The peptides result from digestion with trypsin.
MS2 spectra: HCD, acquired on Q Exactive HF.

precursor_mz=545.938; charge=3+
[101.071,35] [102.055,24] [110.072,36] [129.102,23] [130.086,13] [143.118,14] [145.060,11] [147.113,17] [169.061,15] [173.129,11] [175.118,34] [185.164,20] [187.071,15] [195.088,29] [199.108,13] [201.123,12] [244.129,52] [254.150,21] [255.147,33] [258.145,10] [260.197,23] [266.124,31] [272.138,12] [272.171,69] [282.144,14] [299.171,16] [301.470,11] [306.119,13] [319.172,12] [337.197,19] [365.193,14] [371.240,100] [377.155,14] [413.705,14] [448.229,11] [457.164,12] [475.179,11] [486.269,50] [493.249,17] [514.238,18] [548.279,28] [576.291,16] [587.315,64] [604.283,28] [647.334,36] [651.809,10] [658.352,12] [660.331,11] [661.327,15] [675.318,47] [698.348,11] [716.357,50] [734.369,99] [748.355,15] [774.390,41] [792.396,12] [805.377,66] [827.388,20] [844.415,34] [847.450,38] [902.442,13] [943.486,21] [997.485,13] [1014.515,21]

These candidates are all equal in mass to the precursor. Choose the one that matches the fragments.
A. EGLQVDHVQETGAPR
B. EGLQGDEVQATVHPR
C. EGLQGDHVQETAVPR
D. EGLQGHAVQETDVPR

Option D: EGLQGHAVQETDVPR.

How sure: 99%
Identified fragments: imm. Q at 101.07 | a1 at 102.06 | imm. H at 110.07 | b2-H2O at 169.06 | y1 at 175.12 | b2 at 187.07 | GH internal at 195.09 | y2-NH3 at 255.15 | GHA internal at 266.12 | y2 at 272.17 | b3-H2O at 282.14 | GLQ internal at 299.17 | GHAV internal at 365.19 | y3 at 371.24 | y7-H2O^2 at 413.71 | y4 at 486.27 | y10^2 at 576.29 | y5 at 587.32 | b6-H2O at 604.28 | b7-H2O at 675.32 | y6-H2O at 698.35 | y6 at 716.36 | b8-H2O at 774.39 | b8 at 792.40 | y7-NH3 at 827.39 | y7 at 844.42 | b9-H2O at 902.44 | y8 at 943.49 | y9-NH3 at 997.49 | y9 at 1014.52